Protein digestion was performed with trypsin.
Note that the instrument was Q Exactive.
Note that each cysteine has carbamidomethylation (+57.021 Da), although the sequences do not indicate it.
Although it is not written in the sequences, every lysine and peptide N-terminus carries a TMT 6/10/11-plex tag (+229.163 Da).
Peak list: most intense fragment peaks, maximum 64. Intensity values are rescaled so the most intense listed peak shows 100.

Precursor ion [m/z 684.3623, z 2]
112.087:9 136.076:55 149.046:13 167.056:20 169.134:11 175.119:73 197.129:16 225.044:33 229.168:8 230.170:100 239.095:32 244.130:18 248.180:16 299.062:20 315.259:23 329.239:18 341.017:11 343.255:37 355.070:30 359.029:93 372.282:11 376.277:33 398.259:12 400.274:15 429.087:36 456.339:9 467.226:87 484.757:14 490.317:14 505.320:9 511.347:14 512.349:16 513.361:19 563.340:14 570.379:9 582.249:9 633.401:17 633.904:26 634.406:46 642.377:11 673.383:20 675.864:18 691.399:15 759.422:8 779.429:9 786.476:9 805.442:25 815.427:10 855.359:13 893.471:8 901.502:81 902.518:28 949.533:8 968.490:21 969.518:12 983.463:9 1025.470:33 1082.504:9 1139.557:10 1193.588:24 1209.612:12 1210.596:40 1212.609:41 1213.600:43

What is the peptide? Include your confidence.
1. LGICLDYER, high

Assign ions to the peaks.
175.119	y1
467.226	y3
582.249	y4
855.359	y6
1025.470	y8
343.255	b1
400.274	b2
513.361	b3
673.383	b4
786.476	b5
901.502	b6
1193.588	b8
315.259	a1
372.282	a2
112.087	R-17 immonium
136.076	Y immonium
230.170	whole tag

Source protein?
Tripartite motif-containing protein 46 (Trim46, Q7TNM2), residues 691 to 699.

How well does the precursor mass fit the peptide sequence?
By calculation the m/z is 684.3632, which means an error of -1.3 ppm.

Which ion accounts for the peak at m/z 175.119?
At m/z 175.119: y1, corresponding to the last residue (R), charge 1+.

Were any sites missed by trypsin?
Zero.